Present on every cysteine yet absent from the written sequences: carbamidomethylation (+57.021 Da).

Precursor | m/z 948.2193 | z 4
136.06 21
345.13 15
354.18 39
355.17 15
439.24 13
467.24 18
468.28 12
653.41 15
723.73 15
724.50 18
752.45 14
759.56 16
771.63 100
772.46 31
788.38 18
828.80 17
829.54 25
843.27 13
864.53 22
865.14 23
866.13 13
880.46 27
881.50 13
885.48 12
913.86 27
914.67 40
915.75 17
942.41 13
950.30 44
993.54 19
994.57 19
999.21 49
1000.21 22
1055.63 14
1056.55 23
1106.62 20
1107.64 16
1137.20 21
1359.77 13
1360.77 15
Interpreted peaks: 885.48 -> y8 | 771.63 -> y15++ | 864.53 -> y17++ | 999.21 -> y20++ | 1055.63 -> y21++ | 1137.20 -> y22++ | 345.13 -> b4 | 759.56 -> b16++ | 788.38 -> y7 or b8 | 136.06 -> imm. Y
Peptide candidates:
1. ASDAVCALTESAAQAAYLVAVADPSSTAGRPGLIDQDK | high
Modified residues: only the fixed ones | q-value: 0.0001 | Protein match: Talin (A0A913YQ65) | Species: Exaiptasia diaphana | Stretches of unproven order: A1-A4, V5-A16, V19-V21, A22-D23, P24-R30, P31-K38

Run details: Organism(s): Exaiptasia diaphana. Recorded for this sample: material: host tissue fraction (symbionts removed). Digestion of the proteins employed trypsin. The peptide ions were fragmented by HCD; the mass spectrometer was Orbitrap Fusion Lumos. Fragment m/z values are accurate only to about 0.5.